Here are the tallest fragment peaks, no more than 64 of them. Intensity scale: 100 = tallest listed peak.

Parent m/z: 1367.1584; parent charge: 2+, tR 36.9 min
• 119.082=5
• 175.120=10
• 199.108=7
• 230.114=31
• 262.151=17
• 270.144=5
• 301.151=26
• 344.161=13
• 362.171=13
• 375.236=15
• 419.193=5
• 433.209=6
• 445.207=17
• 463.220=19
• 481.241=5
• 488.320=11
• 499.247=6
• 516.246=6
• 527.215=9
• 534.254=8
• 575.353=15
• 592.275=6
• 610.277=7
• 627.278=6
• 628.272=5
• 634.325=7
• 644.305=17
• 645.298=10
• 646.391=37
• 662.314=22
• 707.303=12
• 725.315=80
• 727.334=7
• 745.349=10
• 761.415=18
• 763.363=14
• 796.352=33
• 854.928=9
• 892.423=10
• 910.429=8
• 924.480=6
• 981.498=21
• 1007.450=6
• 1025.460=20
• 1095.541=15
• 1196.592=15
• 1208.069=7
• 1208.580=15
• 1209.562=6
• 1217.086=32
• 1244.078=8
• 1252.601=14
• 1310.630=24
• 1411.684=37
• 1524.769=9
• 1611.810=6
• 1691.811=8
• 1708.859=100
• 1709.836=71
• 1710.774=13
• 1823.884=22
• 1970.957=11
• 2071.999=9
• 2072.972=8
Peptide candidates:
#1 TQAPTYTFDPSLTNTNGYDASLLSR (confidence 99%)
Formula: C119H181N31O43; Theoretical neutral mass: 2732.2930 Da; Bonds covered: 22 of 24; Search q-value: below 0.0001; Protein: TonB-dependent receptor plug (Celly_0308, F0RHN4); Residues: 1016-1040; Organism: Cellulophaga lytica; Observed mass: 2732.302 Da; Order not fixed by the main ion series: T1-Q2, P4-T5
Peak annotations: y16 1708.859, internal PTYTFD 725.315, y6 646.391, y13 1411.684, y22²⁺ 1217.086, b2 230.114, b3 301.151, y12 1310.630, b6 662.314, y17 1823.884, y9 981.498, b9 1025.460, internal PTYT 463.220, y7 761.415, b6-H2O 644.305, y2 262.151, y11 1196.592, y5 575.353, y3 375.236, y10 1095.541, y22-NH3²⁺ 1208.580, b7 763.363, y23²⁺ 1252.601, internal PTY 362.171, internal PTY-H2O 344.161, y4 488.320, y18 1970.957, y1 175.120, b7-H2O 745.349, b8-H2O 892.423, y19 2071.999, internal YTFD 527.215, y16²⁺ 854.928, y14 1524.769, y16-NH3 1691.811, b8 910.429, y23-NH3²⁺ 1244.078, a6 634.325, y22-H2O²⁺ 1208.069, internal PT 199.108, y8 924.480, b5 499.247, internal APTY 433.209, y15 1611.810, b9-H2O 1007.450, b5-H2O 481.241, internal APT 270.144

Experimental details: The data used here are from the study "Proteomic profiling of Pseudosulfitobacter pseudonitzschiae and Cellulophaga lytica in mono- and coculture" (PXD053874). Species in the dataset: Cellulophaga lytica and Pseudosulfitobacter pseudonitzschiae. Conditions of this sample: material: cells from agar colonies; medium: RMAR agar (1.2% agar). Proteins were subjected to digestion with trypsin. Note that the data were acquired on Orbitrap Exploris 480 with HCD fragmentation.